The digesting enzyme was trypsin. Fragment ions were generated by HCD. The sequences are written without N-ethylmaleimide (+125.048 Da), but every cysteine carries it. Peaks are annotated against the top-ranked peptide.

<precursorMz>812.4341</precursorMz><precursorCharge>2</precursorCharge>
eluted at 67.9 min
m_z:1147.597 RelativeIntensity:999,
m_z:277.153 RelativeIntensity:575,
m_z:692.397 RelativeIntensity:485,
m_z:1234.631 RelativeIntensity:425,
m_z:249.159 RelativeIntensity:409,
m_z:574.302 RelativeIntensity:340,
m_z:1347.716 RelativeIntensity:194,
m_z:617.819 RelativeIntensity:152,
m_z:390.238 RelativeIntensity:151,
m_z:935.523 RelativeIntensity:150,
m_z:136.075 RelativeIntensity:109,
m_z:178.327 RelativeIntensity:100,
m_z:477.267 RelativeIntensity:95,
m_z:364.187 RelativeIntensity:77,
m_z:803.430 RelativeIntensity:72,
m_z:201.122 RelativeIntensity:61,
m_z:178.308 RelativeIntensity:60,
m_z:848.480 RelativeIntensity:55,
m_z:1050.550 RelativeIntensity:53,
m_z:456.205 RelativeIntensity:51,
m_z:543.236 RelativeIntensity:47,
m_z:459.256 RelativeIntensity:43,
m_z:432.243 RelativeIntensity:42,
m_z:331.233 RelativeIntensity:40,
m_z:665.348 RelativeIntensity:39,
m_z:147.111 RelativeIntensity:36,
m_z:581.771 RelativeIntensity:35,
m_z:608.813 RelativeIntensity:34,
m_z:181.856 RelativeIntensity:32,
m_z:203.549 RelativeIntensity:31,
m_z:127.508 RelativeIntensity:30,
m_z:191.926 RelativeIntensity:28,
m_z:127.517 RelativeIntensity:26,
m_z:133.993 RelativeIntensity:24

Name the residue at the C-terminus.
Lysine, symbol K.

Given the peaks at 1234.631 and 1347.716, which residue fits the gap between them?
Measured gap 113.085 versus residue mass 113.084: a match to leucine or isoleucine (L/I).

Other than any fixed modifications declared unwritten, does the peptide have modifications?
None.

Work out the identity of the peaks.
147.111 y1 +K, 331.233 y3 +AL, 692.397 y6 +PTY, 848.480 y8 +GV, 935.523 y9 +S, 1050.550 y10 +D, 1147.597 y11 +P, 574.302 y11²⁺, 1234.631 y12 +S, 617.819 y12²⁺, 1347.716 y13 +L, 277.153 b2 +LY, 390.238 b3 +L, 477.267 b4 +S, 608.813 y12-H2O²⁺, 665.348 y13-H2O²⁺, 459.256 b4-H2O, 249.159 a2, 803.430 parent-H2O²⁺, 201.122 LS internal, 364.187 YLS internal, 456.205 PDSGV internal, 136.075 Imm-Y

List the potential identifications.
LYLSPDSGVPTYALK - firm, 99%

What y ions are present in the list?
y1, y3, y6, y8, y9, y10, y11, y12 and y13.

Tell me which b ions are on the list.
b2, b3 and b4.